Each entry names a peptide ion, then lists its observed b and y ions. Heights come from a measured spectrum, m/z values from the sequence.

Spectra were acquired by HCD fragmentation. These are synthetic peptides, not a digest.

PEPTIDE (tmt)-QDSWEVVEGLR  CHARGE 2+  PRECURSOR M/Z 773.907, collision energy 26
1) 175.119  460 [y1]
2) 288.203  20 [y2]
3) 345.224  699 [y3]
4) 358.229  370 [b1]
5) 473.256  989 [b2]
6) 474.267  170 [y4]
7) 560.288  90 [b3]
8) 672.404  300 [y6]
9) 746.367  130 [b4]
10) 801.446  110 [y7]
11) 875.410  470 [b5]
12) 987.526  170 [y8]
13) 1073.547  589 [b7]
14) 1074.558  999 [y9]
15) 1189.585  330 [y10]
16) 1202.589  519 [b8]
17) 1259.611  160 [b9]
18) 1372.695  160 [b10]

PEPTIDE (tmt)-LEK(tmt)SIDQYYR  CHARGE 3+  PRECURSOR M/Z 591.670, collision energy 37
1) 175.119  370 [y1]
2) 338.182  40 [y2]
3) 343.254  90 [b1]
4) 415.281  80 [b3²⁺]
5) 458.797  140 [b4²⁺]
6) 472.297  90 [b2]
7) 501.246  40 [y3]
8) 515.339  100 [b5²⁺]
9) 572.853  999 [b6²⁺]
10) 629.304  619 [y4]
11) 636.882  529 [b7²⁺]
12) 651.356  100 [y8²⁺]
13) 715.878  120 [y9²⁺]
14) 718.414  170 [b8²⁺]
15) 744.331  70 [y5]
16) 799.945  150 [b9²⁺]
17) 857.415  40 [y6]
18) 944.447  80 [y7]

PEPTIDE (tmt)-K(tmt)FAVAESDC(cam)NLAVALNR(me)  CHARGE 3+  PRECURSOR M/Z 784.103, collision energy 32
1) 189.135  190 [y1]
2) 294.218  70 [b1²⁺]
3) 303.178  90 [y2]
4) 367.752  120 [b2²⁺]
5) 403.270  460 [b3²⁺]
6) 416.262  110 [y3]
7) 452.805  699 [b4²⁺]
8) 487.299  450 [y4]
9) 488.323  579 [b5²⁺]
10) 522.785  10 [y9²⁺]
11) 552.845  819 [b6²⁺]
12) 586.367  460 [y5]
13) 596.361  290 [b7²⁺]
14) 653.874  809 [b8²⁺]
15) 657.404  839 [y6]
16) 733.889  360 [b9²⁺]
17) 770.488  280 [y7]
18) 790.911  999 [b10²⁺]
19) 805.534  70 [b3]
20) 847.453  500 [b11²⁺]
21) 882.971  390 [b12²⁺]
22) 884.531  200 [y8]
23) 904.602  110 [b4]
24) 932.506  140 [b13²⁺]
25) 968.024  80 [b14²⁺]
26) 975.639  60 [b5]
27) 1024.566  20 [b15²⁺]
28) 1044.562  210 [y9]
29) 1104.682  70 [b6]
30) 1159.589  100 [y10]
31) 1191.714  20 [b7]
32) 1246.621  180 [y11]
33) 1306.741  50 [b8]
34) 1375.663  80 [y12]
35) 1446.701  100 [y13]
36) 1545.769  30 [y14]
37) 1616.806  10 [y15]

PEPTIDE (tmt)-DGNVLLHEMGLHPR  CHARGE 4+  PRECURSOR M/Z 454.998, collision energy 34
1) 175.119  230 [y1]
2) 205.119  110 [y3²⁺]
3) 272.172  709 [y2]
4) 290.172  20 [y5²⁺]
5) 326.164  200 [y8³⁺]
6) 345.197  50 [b1]
7) 355.692  30 [y6²⁺]
8) 363.859  60 [y9³⁺]
9) 401.554  20 [y10³⁺]
10) 402.219  160 [b2]
11) 409.231  210 [y3]
12) 420.213  50 [y7²⁺]
13) 434.576  10 [y11³⁺]
14) 488.743  859 [y8²⁺]
15) 489.782  80 [b7²⁺]
16) 516.262  999 [b3]
17) 522.315  40 [y4]
18) 545.285  230 [y9²⁺]
19) 554.303  200 [b8²⁺]
20) 579.336  200 [y5]
21) 601.827  90 [y10²⁺]
22) 615.330  779 [b4]
23) 619.824  60 [b9²⁺]
24) 648.334  320 [b10²⁺]
25) 651.361  10 [y11²⁺]
26) 704.876  30 [b11²⁺]
27) 710.377  320 [y6]
28) 728.414  250 [b5]
29) 839.419  350 [y7]
30) 841.498  100 [b6]
31) 976.478  30 [y8]

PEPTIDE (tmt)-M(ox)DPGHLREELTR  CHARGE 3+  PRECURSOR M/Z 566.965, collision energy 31
1) 175.119  30 [y1]
2) 389.251  10 [y3]
3) 492.233  210 [b2]
4) 604.331  999 [y10²⁺]

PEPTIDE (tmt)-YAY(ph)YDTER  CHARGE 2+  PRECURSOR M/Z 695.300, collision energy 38
1) 175.119  959 [y1]
2) 304.162  120 [y2]
3) 393.234  360 [b1]
4) 405.209  999 [y3]
5) 464.271  270 [b2]
6) 520.236  50 [y4]
7) 683.299  40 [y5]
8) 707.300  240 [b3]
9) 870.364  90 [b4]
10) 926.329  30 [y6]
11) 985.391  330 [b5]
12) 997.366  80 [y7]
13) 1086.438  20 [b6]
14) 1215.481  80 [b7]

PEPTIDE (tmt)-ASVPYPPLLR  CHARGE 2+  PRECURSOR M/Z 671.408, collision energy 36
1) 175.119  310 [y1]
2) 288.203  30 [y2]
3) 298.200  10 [y5²⁺]
4) 301.207  170 [b1]
5) 388.239  460 [b2]
6) 487.308  609 [b3]
7) 498.340  40 [y4]
8) 584.361  80 [b4]
9) 595.393  230 [y5]
10) 747.424  729 [b5]
11) 758.456  60 [y6]
12) 844.477  20 [b6]
13) 855.509  999 [y7]
14) 954.577  130 [y8]
15) 1041.609  330 [y9]
16) 1054.613  60 [b8]
17) 1167.698  70 [b9]

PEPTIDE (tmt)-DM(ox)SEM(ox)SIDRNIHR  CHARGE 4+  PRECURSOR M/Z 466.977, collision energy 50
1) 175.119  480 [y1]
2) 312.178  110 [y2]
3) 345.197  999 [b1]
4) 348.207  80 [y5²⁺]
5) 405.720  30 [y6²⁺]
6) 425.262  50 [y3]
7) 462.262  40 [y7²⁺]
8) 492.233  140 [b2]
9) 505.778  40 [y8²⁺]
10) 539.305  80 [y4]
11) 579.265  60 [b3]
12) 708.307  10 [b4]

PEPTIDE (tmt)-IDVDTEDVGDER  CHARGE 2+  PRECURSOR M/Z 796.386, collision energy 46
1) 175.119  559 [y1]
2) 304.162  999 [y2]
3) 343.254  130 [b1]
4) 419.188  20 [y3]
5) 458.281  500 [b2]
6) 476.210  30 [y4]
7) 557.350  80 [b3]
8) 575.278  230 [y5]
9) 672.377  240 [b4]
10) 690.305  30 [y6]
11) 773.424  40 [b5]
12) 819.348  10 [y7]
13) 902.467  20 [b6]
14) 920.396  50 [y8]
15) 1017.494  80 [b7]
16) 1134.491  20 [y10]

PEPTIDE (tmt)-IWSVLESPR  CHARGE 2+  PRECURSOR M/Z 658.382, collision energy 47
1) 175.119  571 [y1]
2) 272.172  510 [y2]
3) 343.254  795 [b1]
4) 359.204  581 [y3]
5) 488.246  92 [y4]
6) 529.334  387 [b2]
7) 601.330  102 [y5]
8) 616.366  999 [b3]
9) 700.399  82 [y6]
10) 715.434  612 [b4]
11) 787.431  184 [y7]
12) 828.518  224 [b5]
13) 957.561  92 [b6]
14) 973.510  255 [y8]
15) 1044.593  20 [b7]

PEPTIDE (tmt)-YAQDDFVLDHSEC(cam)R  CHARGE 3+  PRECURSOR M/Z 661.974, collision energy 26
1) 175.119  100 [y1]
2) 335.150  120 [y2]
3) 344.645  370 [y5²⁺]
4) 393.234  40 [b1]
5) 402.159  200 [y6²⁺]
6) 458.701  360 [y7²⁺]
7) 464.192  100 [y3]
8) 464.271  80 [b2]
9) 508.235  160 [y8²⁺]
10) 551.224  410 [y4]
11) 581.769  340 [y9²⁺]
12) 592.329  100 [b3]
13) 639.283  80 [y10²⁺]
14) 688.283  519 [y5]
15) 707.356  150 [b4]
16) 717.349  100 [b10²⁺]
17) 760.865  70 [b11²⁺]
18) 796.344  30 [y13²⁺]
19) 803.310  639 [y6]
20) 822.383  999 [b5]
21) 825.386  90 [b12²⁺]
22) 905.401  40 [b13²⁺]
23) 916.394  689 [y7]
24) 969.452  749 [b6]
25) 1015.463  110 [y8]
26) 1068.520  380 [b7]
27) 1162.531  20 [y9]
28) 1181.604  80 [b8]
29) 1277.558  20 [y10]
30) 1296.631  190 [b9]

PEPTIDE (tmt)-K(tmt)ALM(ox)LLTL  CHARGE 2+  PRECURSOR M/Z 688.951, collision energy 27
1) 233.150  80 [y2]
2) 459.796  70 [b4²⁺]
3) 516.338  270 [b5²⁺]
4) 572.880  999 [b6²⁺]
5) 587.428  20 [b1]
6) 623.404  739 [b7²⁺]
7) 658.465  20 [b2]
8) 771.549  20 [b3]
9) 918.585  10 [b4]
10) 1031.669  10 [b5]
11) 1144.753  20 [b6]

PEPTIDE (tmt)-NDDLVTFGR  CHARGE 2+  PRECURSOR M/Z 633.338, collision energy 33
1) 175.119  470 [y1]
2) 232.140  110 [y2]
3) 344.213  170 [b1]
4) 379.209  110 [y3]
5) 459.240  500 [b2]
6) 480.257  120 [y4]
7) 574.267  999 [b3]
8) 579.325  80 [y5]
9) 687.351  330 [b4]
10) 692.409  679 [y6]
11) 786.419  270 [b5]
12) 807.436  250 [y7]
13) 887.467  150 [b6]
14) 922.463  70 [y8]
15) 1034.536  40 [b7]
16) 1091.557  80 [b8]